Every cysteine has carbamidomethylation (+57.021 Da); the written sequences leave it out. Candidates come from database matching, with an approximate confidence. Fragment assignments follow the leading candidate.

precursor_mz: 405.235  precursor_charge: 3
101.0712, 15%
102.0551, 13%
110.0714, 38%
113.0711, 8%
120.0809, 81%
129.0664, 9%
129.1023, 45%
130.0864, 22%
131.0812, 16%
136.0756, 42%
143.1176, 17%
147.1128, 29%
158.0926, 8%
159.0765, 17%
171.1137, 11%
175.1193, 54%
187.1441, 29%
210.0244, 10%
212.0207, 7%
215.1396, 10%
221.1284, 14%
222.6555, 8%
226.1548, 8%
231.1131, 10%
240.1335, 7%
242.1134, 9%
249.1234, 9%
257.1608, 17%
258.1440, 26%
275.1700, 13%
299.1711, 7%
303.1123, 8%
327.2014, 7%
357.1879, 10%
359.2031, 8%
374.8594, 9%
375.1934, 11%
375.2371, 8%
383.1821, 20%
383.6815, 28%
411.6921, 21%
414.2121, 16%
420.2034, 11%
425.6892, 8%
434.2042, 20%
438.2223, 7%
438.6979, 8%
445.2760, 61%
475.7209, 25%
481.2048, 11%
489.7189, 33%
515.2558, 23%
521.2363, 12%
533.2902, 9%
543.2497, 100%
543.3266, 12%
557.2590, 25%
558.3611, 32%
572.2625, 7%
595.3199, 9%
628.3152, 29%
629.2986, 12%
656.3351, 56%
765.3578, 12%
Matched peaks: 101.0712 immonium Q | 102.0551 immonium E | 129.1023 y1-H2O | 130.0864 y1-NH3 | 147.1128 y1 | 257.1608 y2-H2O | 258.1440 y2-NH3 | 275.1700 y2 | 299.1711 internal GIQ | 357.1879 b3 | 414.2121 b4 | 445.2760 y4 | 515.2558 a5 | 543.2497 b5 | 558.3611 y5 | 656.3351 b6
Candidate: RAEGEIIGIQK - near certain
Mods: none; Formula: C52H92N16O17; Matched intensity: 38%; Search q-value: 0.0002; Taxon: Mus musculus; Precursor neutral mass: 1212.683 Da; Order taken from the database: R1-E3, G8-I9

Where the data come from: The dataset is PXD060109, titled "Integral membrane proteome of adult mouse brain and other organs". The sample was prepared from Mus musculus. Peptides were generated by digestion with trypsin.